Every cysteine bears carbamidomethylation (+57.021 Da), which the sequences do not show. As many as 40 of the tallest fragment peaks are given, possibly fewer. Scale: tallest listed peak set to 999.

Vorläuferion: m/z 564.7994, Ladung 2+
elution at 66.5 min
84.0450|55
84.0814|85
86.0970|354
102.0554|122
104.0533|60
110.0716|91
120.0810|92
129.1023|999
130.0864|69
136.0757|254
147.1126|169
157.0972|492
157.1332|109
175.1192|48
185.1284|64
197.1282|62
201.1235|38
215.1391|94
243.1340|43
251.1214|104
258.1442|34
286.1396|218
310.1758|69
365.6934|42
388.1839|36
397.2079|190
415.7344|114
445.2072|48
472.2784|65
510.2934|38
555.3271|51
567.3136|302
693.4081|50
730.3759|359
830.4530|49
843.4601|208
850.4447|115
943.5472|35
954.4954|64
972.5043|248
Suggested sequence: GVELYGLSYK
Match confidence: 65%
Other candidates: GVEIYGLSYK - 35%
The sequence fits with Ile and with Leu.
Fragment ions (top candidate): [(147.1126, "y1 +K"), (310.1758, "y2 +Y"), (397.2079, "y3 +S"), (510.2934, "y4 +L"), (567.3136, "y5 +G"), (730.3759, "y6 +Y"), (365.6934, "y6 2+"), (843.4601, "y7 +L"), (972.5043, "y8 +E"), (157.0972, "b2 +GV"), (286.1396, "b3 +E"), (130.0864, "y1-NH3"), (954.4954, "y8-H2O"), (129.1023, "a2"), (258.1442, "a3"), (201.1235, "LS internal"), (215.1391, "EL-CO internal"), (243.1340, "EL internal"), (84.0450, "E-H2O immonium"), (84.0814, "K-NH3 immonium"), (86.0970, "L/I immonium"), (102.0554, "E immonium"), (136.0757, "Y immonium")]

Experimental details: Sample: Methylocystis hydrogenophila. Sample details: strain: SC2; material: cells. The digest was prepared with trypsin. Instrument used: Q Exactive.